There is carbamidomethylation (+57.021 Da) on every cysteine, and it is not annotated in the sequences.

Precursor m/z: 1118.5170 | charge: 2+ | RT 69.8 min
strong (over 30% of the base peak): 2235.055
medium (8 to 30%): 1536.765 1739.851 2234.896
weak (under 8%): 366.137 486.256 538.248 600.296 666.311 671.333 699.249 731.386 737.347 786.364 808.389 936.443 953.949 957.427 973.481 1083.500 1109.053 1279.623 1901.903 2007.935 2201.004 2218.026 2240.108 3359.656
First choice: EVTGVNADGNPVFGAAAGAEDFK (confidence 0.90)
PTMs: none | Mass error: -11.2 ppm | Matched intensity: 14% | Backbone bonds with an ion: 13 of 22 | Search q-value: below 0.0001 | Source protein: Apolipoprotein B-100 isoform X1 (apobb.2, A0A9R0AKD4) | Measured neutral mass: 2235.019 Da
Matched peaks: 538.248 = y4, 666.311 = y6, 737.347 = y7, 808.389 = y8, 936.443 = y10, 1083.500 = y11, 1279.623 = y13, 953.949 = y20^2, 2007.935 = y21, 486.256 = b5, 600.296 = b6, 671.333 = b7, 786.364 = b8, 957.427 = b10

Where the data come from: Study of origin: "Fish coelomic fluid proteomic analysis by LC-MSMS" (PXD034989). Proteolysis was carried out with trypsin. Instrument of acquisition: timsTOF Pro.